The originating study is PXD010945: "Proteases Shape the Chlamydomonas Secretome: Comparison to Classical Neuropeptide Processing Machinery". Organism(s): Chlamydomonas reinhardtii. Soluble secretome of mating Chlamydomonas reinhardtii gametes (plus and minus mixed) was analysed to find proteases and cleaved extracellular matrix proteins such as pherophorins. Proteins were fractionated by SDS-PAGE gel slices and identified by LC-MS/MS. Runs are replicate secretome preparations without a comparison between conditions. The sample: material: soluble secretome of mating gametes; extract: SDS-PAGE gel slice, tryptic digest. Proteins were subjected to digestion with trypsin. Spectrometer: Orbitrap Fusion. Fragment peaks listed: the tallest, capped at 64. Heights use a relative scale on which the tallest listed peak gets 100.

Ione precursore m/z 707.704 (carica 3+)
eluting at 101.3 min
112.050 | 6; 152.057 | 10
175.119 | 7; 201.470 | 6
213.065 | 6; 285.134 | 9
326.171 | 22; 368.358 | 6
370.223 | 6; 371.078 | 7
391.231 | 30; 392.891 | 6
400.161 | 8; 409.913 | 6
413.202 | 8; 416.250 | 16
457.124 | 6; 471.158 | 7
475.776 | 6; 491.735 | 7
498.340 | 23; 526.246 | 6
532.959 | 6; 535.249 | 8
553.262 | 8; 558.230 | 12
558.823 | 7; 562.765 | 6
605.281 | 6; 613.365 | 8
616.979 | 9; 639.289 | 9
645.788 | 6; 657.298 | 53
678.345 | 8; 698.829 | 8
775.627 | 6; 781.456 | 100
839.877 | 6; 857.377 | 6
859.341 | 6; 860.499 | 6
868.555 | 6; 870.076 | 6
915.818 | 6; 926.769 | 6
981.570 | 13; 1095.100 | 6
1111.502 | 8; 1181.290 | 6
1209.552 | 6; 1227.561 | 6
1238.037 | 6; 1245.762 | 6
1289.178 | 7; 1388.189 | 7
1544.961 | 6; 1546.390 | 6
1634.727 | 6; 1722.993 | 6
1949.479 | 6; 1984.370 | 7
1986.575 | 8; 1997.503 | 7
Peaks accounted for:
175.12,y1
498.34,y4
613.37,y5
781.46,y7
391.23,y7^2
981.57,y9
285.13,b2
400.16,b3
558.23,b5
657.30,b6
491.74,b9^2
535.25,b10^2
1227.56,b12
639.29,b6-H2O
526.25,b10-H2O^2
1209.55,b12-H2O
605.28,b12-H2O^2
326.17,PLD internal
413.20,PLDS internal
Leading candidate: FHDSAVPLDSASLPADLPLR
Confidence: 0.99
Not ruled out: none
Monoisotopic mass: 2120.0902 Da
Share of listed intensity explained: 53%
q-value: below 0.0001
Taxon: Chlamydomonas reinhardtii